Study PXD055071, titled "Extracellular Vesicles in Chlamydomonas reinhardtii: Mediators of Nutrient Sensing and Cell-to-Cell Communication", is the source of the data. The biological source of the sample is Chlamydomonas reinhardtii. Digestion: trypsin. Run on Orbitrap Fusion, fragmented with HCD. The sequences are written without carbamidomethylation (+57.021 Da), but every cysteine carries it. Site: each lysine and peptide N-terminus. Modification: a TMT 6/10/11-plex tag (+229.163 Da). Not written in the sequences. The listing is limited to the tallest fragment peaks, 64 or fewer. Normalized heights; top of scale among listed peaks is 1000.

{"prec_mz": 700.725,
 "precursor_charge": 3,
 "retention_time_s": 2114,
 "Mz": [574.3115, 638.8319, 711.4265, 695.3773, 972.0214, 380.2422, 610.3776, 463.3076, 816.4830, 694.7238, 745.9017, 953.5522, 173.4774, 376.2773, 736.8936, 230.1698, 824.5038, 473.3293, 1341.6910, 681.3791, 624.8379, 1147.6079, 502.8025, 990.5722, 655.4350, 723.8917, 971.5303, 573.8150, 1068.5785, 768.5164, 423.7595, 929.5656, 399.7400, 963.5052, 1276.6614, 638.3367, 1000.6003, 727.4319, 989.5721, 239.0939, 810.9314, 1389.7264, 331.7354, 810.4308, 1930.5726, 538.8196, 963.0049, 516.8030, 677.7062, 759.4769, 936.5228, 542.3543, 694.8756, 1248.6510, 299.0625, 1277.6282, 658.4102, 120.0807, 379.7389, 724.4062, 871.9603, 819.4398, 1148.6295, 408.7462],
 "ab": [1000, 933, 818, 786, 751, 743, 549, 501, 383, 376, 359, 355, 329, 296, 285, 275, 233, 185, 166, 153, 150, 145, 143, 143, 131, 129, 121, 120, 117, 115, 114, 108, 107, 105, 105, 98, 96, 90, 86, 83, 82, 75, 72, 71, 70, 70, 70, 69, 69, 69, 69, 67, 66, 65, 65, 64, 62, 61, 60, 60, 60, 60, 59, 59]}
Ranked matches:
* KGDSWDELTFSK, probability 0.99
Elemental formula: C87[13C]12H153N18[15N]3O28
Theoretical neutral mass: 2099.1508 Da
Share of listed intensity explained: 65%
Bonds covered: 9 of 11
Taxon: Chlamydomonas reinhardtii
Order taken from the database: K1-D3
Assigned peaks: 376.2773 is y1; 463.3076 is y2; 610.3776 is y3; 711.4265 is y4; 824.5038 is y5; 953.5522 is y6; 1068.5785 is y7; 1341.6910 is y9; 759.4769 is b3; 380.2422 is b3^2+; 423.7595 is b4^2+; 516.8030 is b5^2+; 1147.6079 is b6; 574.3115 is b6^2+; 1276.6614 is b7; 638.8319 is b7^2+; 1389.7264 is b8; 695.3773 is b8^2+; 745.9017 is b9^2+; 819.4398 is b10^2+; 936.5228 is y6-NH3; 736.8936 is b9-H2O^2+; 810.4308 is b10-H2O^2+; 810.9314 is b10-NH3^2+; 694.7238 is precursor-H2O^3+; 120.0807 is Imm-F; 230.1698 is cleaved tag